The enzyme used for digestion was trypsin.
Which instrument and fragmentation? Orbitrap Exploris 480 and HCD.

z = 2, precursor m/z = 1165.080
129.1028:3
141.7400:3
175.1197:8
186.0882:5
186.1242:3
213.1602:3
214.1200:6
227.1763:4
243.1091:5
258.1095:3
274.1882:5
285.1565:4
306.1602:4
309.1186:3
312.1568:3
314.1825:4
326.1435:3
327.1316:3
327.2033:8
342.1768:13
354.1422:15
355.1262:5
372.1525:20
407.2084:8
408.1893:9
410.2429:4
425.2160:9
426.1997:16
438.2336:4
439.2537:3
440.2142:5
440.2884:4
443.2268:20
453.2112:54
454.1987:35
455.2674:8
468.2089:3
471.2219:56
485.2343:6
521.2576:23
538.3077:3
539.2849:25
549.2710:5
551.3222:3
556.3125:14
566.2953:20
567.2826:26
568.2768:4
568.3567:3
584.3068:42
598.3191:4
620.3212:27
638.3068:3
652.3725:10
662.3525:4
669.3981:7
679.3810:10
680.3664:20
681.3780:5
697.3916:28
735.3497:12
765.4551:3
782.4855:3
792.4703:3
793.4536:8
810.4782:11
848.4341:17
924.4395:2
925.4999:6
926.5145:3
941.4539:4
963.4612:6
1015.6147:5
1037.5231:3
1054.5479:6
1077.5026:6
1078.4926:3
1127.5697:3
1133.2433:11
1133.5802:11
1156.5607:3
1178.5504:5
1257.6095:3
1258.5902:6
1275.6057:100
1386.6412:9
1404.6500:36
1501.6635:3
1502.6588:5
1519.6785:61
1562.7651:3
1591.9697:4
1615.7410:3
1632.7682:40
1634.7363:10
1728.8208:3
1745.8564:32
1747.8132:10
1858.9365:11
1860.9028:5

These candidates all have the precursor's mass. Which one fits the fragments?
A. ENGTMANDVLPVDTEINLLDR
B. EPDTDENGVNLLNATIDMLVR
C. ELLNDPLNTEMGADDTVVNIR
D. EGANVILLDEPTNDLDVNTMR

Candidate D, EGANVILLDEPTNDLDVNTMR. Matched b and y ions per candidate: 1 for A, 2 for B, 1 for C and 25 for D.

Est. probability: 0.99
Ions assigned: 175.12 [y1], 186.09 [int(AN)], 186.12 [int(NV-CO)], 213.16 [int(VI)], 214.12 [int(NV)], 227.18 [int(IL)], 243.11 [int(GAN)], 258.11 [b3], 285.16 [int(ANV)], 306.16 [y2], 327.20 [int(NVI)], 342.18 [int(GANV)], 354.14 [b4-H2O], 355.13 [b4-NH3], 372.15 [b4], 407.21 [y3], 440.29 [int(NVIL)], 443.23 [a5], 453.21 [b5-H2O], 454.20 [b5-NH3], 471.22 [b5], 521.26 [y4], 556.31 [a6], 566.30 [b6-H2O], 567.28 [b6-NH3], 584.31 [b6], 620.32 [y5], 638.31 [y11 2+], 669.40 [a7], 679.38 [b7-H2O], 680.37 [b7-NH3], 697.39 [b7], 735.35 [y6], 782.49 [a8], 792.47 [b8-H2O], 793.45 [b8-NH3], 810.48 [b8], 848.43 [y7], 925.50 [b9], 963.46 [y8], 1037.52 [b10-NH3], 1054.55 [b10], 1077.50 [y9], 1133.58 [b11-H2O], 1156.56 [precursor-NH3 2+], 1178.55 [y10], 1258.59 [y11-NH3], 1275.61 [y11], 1386.64 [y12-H2O], 1404.65 [y12], 1501.66 [y13-H2O], 1502.66 [y13-NH3], 1519.68 [y13], 1615.74 [y14-NH3], 1632.77 [y14], 1728.82 [y15-NH3], 1745.86 [y15], 1858.94 [y16]